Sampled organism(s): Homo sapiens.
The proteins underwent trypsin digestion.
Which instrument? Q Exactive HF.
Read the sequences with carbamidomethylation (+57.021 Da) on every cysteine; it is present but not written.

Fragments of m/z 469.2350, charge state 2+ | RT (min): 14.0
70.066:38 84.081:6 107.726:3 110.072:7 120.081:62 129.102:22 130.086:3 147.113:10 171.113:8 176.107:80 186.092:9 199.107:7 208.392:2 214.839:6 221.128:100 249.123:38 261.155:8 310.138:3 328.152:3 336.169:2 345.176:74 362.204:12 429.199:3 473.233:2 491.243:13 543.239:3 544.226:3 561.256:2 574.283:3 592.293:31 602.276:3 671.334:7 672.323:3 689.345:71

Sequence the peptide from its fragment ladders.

Precursor m/z 469.2350 at 2+ works out to 936.455 Da neutral mass.

y ladder, read from the C-terminal end, beginning with water plus a proton (19.018):
y1 147.113: +128.095 = K
y2 261.155: +114.042 = N
y3 362.204: +101.049 = T
y4 491.243: +129.039 = E
y5 592.293: +101.050 = T
y6 689.345: +97.052 = P
Remaining mass between the last y ion and MH+: 248.12 = a gap that could be F + T

Putting the steps together: [248.12 Da]PTETNK. This is not a full sequence.

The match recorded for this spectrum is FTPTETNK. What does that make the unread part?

Gap 248.12 -> FT (248.116)
Peptide mass: 936.455 Da (calculated).

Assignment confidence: firm, 99%
Annotated peaks: 147.113 [y1 +K] | 261.155 [y2 +N] | 362.204 [y3 +T] | 491.243 [y4 +E] | 592.293 [y5 +T] | 689.345 [y6 +P] | 345.176 [y6²⁺] | 249.123 [b2 +FT] | 129.102 [y1-H2O] | 130.086 [y1-NH3] | 473.233 [y4-H2O] | 574.283 [y5-H2O] | 671.334 [y6-H2O] | 672.323 [y6-NH3] | 336.169 [y6-H2O²⁺] | 221.128 [a2] | 171.113 [internal TP-CO] | 199.107 [internal TP] | 310.138 [internal PTE-H2O] | 328.152 [internal PTE] | 429.199 [internal TPTE] | 543.239 [internal PTETN] | 70.066 [immonium P] | 84.081 [immonium K-NH3] | 120.081 [immonium F]